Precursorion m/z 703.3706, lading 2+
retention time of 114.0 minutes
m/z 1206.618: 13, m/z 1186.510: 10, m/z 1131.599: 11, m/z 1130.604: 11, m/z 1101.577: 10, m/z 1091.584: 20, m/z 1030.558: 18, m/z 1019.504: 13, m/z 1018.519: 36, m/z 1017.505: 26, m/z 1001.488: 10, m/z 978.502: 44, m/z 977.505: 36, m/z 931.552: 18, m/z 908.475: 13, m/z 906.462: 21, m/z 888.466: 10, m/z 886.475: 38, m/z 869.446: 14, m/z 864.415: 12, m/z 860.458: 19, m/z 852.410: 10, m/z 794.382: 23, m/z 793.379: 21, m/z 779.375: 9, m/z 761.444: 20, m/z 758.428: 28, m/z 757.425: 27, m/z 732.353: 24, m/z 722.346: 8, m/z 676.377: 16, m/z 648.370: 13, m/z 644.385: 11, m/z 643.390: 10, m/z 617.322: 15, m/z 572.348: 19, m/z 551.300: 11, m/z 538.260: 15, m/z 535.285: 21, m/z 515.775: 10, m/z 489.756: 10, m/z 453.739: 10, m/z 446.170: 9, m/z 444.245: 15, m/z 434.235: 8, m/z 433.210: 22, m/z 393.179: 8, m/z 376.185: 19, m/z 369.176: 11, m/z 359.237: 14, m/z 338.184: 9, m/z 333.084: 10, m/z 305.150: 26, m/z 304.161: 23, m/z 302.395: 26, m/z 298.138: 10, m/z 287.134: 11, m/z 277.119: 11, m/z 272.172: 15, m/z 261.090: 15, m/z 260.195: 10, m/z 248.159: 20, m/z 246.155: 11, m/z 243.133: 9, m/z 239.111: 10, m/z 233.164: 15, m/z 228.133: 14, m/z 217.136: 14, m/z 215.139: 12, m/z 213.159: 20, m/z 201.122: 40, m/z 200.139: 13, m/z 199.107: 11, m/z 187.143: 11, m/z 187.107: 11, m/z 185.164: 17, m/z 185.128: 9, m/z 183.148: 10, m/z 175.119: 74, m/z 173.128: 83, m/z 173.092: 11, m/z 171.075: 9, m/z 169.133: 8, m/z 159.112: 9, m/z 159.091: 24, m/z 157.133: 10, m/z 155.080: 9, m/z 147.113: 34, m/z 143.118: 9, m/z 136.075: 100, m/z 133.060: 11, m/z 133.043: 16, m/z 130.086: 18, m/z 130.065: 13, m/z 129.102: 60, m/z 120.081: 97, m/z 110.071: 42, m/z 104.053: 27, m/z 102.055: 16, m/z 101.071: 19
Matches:
- [Formyl]-LYAGLKDLAEER (prob. 85%)
- another sequence or form (prob. 15%)
Molecular formula: C62H100N16O21 | Calculated mass: 1404.7249 Da | Precursor mass error: +1.2 ppm | Matched intensity: 20% | Bond coverage: 8 of 11 | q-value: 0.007 | Neutral mass: 1404.727 Da | Order not shown by the fragments: L1-Y2, L8-E10
Fragment ions:
- 136.075: Y immonium
- 175.119: y_1+
- 305.150: b_2+
- 732.353: y_6+
- 304.161: y_2+
- 433.210: b_4+
- 376.185: b_3+
- 860.458: y_7+
- 1030.558: y_9+
- 102.055: E immonium
- 617.322: y_5+
- 551.300: y_10++
- 287.134: b_2-H2O+
- 515.775: y_9++
- 1101.577: y_10+

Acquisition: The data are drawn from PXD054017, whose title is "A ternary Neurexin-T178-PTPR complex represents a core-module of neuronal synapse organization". The study's record names Mus musculus and Rattus norvegicus. Brain or neuron membrane fractions solubilized in CL-91, affinity-purified, run briefly on SDS-PAGE, lanes cut in two sections, in-gel trypsin digest; nanoLC C18, acetic acid/acetonitrile gradient, Orbitrap Elite (CID top10) or Q Exactive HF-X (HCD top25), positive mode. The sample: material: brain membrane fraction; treatment: none (input membranes); method: Q Exactive HF-X, HCD top25. The peptides come from proteins digested with trypsin. Precursors were fragmented using HCD.